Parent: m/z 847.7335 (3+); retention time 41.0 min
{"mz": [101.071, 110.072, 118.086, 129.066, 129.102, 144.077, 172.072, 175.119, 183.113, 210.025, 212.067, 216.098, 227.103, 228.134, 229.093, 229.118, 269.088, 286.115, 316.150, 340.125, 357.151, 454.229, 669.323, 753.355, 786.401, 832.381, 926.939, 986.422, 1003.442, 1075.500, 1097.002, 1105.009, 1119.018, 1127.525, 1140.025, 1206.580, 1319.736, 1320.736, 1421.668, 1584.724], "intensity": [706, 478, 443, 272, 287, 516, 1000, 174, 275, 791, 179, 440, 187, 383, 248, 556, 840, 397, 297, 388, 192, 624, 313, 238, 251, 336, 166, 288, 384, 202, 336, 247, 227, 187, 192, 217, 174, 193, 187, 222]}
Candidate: (+43.01)-QGGASQSDKTPEELFHPLGADSQV
Match confidence: tentative, 40%
Other possibilities: none in contention
Ions assigned: 172.07 (b1), 269.09 (b3-NH3), 101.07 (immonium Q), 454.23 (PLGAD internal), 229.12 (y2-NH3), 144.08 (a1), 110.07 (immonium H), 118.09 (y1), 216.10 (SQ internal), 286.12 (b3), 340.13 (b4-NH3), 1003.44 (b10), 228.13 (y2-H2O), 316.15 (y3-NH3), 986.42 (b10-NH3), 129.07 (GA internal), 786.40 (y8), 229.09 (b2), 1105.01 (b21++), 753.36 (PEELFH internal), 357.15 (b4), 1140.03 (b22-NH3++), 227.10 (PE internal), 212.07 (b2-NH3), 926.94 (b17++)

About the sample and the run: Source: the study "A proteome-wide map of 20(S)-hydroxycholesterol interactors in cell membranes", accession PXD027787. Organism of origin: Mus musculus. Sample conditions: strain: NIH3T3; material: cell lysate; extract: biotinylated 20(S)-hydroxycholesterol probe pulldown. The digestion used trypsin. Frag. method: HCD.